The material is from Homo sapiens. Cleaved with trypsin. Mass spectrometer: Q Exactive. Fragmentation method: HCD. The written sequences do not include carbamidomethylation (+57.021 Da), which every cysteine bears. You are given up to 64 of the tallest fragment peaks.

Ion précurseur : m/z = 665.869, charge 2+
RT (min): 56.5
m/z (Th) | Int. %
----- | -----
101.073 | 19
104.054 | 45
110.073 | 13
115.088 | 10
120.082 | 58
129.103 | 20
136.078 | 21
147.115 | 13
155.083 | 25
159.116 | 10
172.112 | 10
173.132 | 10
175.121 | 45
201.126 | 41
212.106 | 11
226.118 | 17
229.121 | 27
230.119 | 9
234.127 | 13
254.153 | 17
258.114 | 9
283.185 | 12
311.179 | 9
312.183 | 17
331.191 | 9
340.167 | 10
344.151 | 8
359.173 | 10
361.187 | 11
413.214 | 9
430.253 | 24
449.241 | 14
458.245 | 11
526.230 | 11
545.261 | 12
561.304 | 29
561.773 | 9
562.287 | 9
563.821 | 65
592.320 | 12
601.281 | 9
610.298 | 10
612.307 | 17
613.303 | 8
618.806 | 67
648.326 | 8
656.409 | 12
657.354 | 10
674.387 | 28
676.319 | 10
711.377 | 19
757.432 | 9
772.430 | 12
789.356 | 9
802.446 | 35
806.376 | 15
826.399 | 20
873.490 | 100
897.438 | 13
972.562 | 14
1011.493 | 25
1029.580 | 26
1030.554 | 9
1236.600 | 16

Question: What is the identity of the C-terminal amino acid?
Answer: Residue: arginine (R).

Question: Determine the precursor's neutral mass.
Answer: Evaluating 2 × (m/z − 1.00728) gives 1329.723 Da.

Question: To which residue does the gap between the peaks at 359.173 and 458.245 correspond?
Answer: The gap equals 99.072 and corresponds to valine (V), which has a residue mass of 99.068.

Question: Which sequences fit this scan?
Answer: FGPGVAQLSIADR - confident, 99%

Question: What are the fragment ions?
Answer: {"175.121": "y1", "361.187": "y3", "561.304": "y5", "674.387": "y6", "802.446": "y7", "873.490": "y8", "972.562": "y9", "1029.580": "y10", "563.821": "y11^2+", "359.173": "b4", "458.245": "b5", "430.253": "a5", "657.354": "precursor-17^2+", "212.106": "int GPG", "254.153": "int PGV", "101.073": "immonium Q", "120.082": "immonium F"}

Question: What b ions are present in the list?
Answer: b4 and b5.

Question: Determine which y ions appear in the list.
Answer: y1, y3, y5, y6, y7, y8, y9, y10 and y11.

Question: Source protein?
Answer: Cytoplasmic aconitate hydratase (ACO1, P21399), residues 281 to 293.